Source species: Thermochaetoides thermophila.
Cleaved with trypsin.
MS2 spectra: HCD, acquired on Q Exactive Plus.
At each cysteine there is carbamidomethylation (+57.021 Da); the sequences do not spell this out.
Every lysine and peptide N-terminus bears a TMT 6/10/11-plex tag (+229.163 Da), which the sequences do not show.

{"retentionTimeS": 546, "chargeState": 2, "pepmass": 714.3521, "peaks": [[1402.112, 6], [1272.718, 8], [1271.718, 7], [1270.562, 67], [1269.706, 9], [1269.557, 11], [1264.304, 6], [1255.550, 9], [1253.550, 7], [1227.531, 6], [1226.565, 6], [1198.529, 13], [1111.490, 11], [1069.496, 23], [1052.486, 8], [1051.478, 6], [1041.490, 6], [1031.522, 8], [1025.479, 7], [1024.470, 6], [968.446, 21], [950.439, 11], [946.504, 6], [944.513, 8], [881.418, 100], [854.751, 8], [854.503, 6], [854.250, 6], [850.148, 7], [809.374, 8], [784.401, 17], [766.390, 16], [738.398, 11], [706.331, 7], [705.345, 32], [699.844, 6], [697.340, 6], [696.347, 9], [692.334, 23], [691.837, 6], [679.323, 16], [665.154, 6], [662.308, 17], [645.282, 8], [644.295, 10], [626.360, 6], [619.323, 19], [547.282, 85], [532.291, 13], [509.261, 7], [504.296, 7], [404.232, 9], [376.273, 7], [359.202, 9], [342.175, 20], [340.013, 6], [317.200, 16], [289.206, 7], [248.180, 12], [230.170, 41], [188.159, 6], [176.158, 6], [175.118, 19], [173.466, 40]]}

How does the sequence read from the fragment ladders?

The precursor ion at m/z 714.3521 carries charge 2+, so its neutral mass is 1426.690 Da.

y series from the C-terminal end, starting value H2O + H+ (19.018):
y1 175.118: +156.100 = R
y3 359.202: +184.084 = a gap that could be P + S
y5 547.282: +188.080 = a gap that could be G + M, or S + T
y6 662.308: +115.026 = maybe D
y7 809.374: +147.066 = F
y9 1024.470: +215.096 = a gap that could be N + T, or Q + S
y10 1111.490: +87.020 = S
Intact peptide (MH+) less the final y ion: 316.21 = S with the terminal +229.16

b series, read from the N-terminus, beginning at a proton (1.007):
b1 317.200: +316.193 = S with the terminal +229.16
b2 404.232: +87.032 = S
b3 532.291: +128.059 = Q
b4 619.323: +87.032 = S
b5 766.390: +147.067 = F
b6 881.418: +115.028 = maybe D
b7 968.446: +87.028 = S
b8 1069.496: +101.050 = T
MH+ - H2O - last b ion: 340.19 = a stretch that the mass alone does not identify

The steps fix SSQSF[115.028 Da]ST[184.084 Da]R, where a mass stands for residues that they leave open.

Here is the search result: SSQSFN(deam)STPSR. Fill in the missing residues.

The gap of 115.028 is N(deam), calculated 115.027.
The gap of 184.084 is PS, calculated 184.085.
The whole peptide comes to 1426.689 Da, against 1426.690 measured.

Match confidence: 99%
Ion assignments:
175.118,y1
230.170,cleaved tag
289.206,a1
317.200,b1
342.175,y3-NH3
359.202,y3
404.232,b2
504.296,a3
532.291,b3
547.282,y5
619.323,b4
644.295,y6-H2O
645.282,y6-NH3
662.308,y6
705.345,p-H2O(2+)
738.398,a5
766.390,b5
809.374,y7
881.418,b6
950.439,b7-H2O
968.446,b7
1024.470,y9
1025.479,y9 iso1
1051.478,b8-H2O
1052.486,b8-H2O iso1
1069.496,b8
1111.490,y10